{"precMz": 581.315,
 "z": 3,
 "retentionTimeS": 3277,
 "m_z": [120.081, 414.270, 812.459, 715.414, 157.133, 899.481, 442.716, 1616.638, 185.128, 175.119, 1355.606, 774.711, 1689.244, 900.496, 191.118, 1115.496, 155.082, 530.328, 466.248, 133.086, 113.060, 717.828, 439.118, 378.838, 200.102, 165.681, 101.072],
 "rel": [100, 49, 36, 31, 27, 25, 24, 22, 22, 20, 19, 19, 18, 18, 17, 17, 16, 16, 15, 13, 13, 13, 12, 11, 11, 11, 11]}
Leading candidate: LAAQFNPTSPGQELLR
Confidence: fairly high
Close rivals: none
Molecular formula: C77H124N22O24
Matched intensity: 52%
Ions assigned: 175.119 -> y1 +R | 530.328 -> y4 +ELL | 715.414 -> y6 +GQ | 812.459 -> y7 +P | 899.481 -> y8 +S | 185.128 -> b2 +LA | 157.133 -> a2 | 155.082 -> internal PG | 200.102 -> internal AQ | 101.072 -> immonium Q | 120.081 -> immonium F

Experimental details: Recorded for this sample: material: cell pellet. Protease: trypsin. Instrument = Q Exactive.